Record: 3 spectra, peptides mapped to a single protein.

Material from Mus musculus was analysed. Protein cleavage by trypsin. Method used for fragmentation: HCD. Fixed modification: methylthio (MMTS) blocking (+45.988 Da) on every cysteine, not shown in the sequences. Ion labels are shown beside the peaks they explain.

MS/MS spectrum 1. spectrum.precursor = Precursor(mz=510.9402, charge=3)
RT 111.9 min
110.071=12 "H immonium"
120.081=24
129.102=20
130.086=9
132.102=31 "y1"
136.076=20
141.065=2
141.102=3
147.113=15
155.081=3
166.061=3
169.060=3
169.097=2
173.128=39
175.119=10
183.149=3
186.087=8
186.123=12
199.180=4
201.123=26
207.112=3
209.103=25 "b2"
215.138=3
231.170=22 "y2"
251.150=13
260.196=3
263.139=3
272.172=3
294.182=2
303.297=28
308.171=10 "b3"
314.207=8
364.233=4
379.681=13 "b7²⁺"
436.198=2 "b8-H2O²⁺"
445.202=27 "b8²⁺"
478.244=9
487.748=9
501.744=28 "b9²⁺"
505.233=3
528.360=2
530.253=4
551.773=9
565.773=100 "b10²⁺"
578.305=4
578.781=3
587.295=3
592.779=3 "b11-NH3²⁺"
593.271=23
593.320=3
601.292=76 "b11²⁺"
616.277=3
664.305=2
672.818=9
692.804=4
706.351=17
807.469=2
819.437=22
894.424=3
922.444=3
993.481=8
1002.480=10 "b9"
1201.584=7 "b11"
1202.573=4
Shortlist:
- AHVSPHEMLQAVVL - secure, 99%

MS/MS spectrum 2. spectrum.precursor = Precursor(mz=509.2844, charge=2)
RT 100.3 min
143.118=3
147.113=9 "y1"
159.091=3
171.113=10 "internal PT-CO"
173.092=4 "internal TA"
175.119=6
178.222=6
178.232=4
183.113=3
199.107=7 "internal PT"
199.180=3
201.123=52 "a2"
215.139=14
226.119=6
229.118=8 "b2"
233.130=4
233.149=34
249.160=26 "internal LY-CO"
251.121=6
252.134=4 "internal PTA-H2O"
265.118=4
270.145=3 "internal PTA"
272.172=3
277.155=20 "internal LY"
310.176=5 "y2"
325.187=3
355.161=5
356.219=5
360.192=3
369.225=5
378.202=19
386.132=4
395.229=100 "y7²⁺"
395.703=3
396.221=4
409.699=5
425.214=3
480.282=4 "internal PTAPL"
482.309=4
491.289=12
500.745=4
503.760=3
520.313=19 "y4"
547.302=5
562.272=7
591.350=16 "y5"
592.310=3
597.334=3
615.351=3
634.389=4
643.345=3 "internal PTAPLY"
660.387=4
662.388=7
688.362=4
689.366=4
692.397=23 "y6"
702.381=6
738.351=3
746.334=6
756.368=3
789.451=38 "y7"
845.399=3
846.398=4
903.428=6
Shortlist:
- DLPTAPLYK - secure, 99%

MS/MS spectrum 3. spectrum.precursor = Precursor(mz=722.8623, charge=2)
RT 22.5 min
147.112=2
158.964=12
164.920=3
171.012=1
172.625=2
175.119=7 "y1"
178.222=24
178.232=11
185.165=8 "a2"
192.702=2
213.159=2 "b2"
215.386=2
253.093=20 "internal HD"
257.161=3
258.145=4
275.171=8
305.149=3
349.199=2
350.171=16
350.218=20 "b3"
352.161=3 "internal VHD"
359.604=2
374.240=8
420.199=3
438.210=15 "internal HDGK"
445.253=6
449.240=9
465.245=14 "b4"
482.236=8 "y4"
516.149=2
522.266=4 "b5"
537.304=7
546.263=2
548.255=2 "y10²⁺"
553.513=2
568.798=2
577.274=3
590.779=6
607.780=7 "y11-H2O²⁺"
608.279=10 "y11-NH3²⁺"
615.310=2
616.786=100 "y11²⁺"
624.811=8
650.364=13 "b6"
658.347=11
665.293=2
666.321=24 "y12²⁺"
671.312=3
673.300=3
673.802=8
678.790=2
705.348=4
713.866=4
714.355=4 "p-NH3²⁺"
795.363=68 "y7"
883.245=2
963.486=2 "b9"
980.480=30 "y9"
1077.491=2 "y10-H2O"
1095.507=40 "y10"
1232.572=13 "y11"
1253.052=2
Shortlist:
- IVHDGKPSEGSYR - secure, 99%

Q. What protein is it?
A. Ubiquitin carboxyl-terminal hydrolase 39 (Usp39, Q3TIX9).

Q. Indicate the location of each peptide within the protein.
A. AHVSPHEMLQAVVL (291-304), DLPTAPLYK (393-401), IVHDGKPSEGSYR (502-514).

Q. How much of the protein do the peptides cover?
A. A total of 36 of 564 residues (6%).